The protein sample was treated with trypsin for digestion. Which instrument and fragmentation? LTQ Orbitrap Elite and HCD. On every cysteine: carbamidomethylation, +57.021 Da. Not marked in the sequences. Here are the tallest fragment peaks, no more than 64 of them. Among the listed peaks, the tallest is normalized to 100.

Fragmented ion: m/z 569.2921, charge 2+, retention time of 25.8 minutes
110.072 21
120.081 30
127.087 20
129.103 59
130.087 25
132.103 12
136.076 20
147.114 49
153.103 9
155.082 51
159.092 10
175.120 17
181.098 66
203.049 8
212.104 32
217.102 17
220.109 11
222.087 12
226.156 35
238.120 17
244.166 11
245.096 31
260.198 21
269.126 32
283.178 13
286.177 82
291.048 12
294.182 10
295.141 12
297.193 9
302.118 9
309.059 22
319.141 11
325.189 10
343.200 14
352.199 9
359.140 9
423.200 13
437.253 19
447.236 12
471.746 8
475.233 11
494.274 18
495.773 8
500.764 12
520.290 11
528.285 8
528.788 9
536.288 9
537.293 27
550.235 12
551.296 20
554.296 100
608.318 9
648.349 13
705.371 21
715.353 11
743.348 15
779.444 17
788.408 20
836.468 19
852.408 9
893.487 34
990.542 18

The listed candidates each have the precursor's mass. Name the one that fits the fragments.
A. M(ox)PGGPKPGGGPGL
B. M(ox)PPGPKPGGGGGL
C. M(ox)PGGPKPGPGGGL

A
The number of matched b and y ions is 14 for A, 6 for B and 11 for C.

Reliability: highly likely
Fragment matches: y7 (554.296); y3 (286.177); b2-CH4SO (181.098); y11 (893.487); internal PGG (212.104); internal PGGG (269.126); b2 (245.096); prec-CH4SO(2+) (537.293); b10-CH4SO (788.408); internal PGGPK (437.253); y10 (836.468); internal PKPGGG (494.274); y12 (990.542); b3-CH4SO (238.120); a2 (217.102); y9 (779.444); y4 (343.200); internal GPK (283.178); internal PGGGPG (423.200); y1 (132.103); b4-CH4SO (295.141); b11(2+) (475.233); b6-CH4SO (520.290); y4-H2O (325.189); b4 (359.140); b3 (302.118); b10 (852.408); y12(2+) (495.773)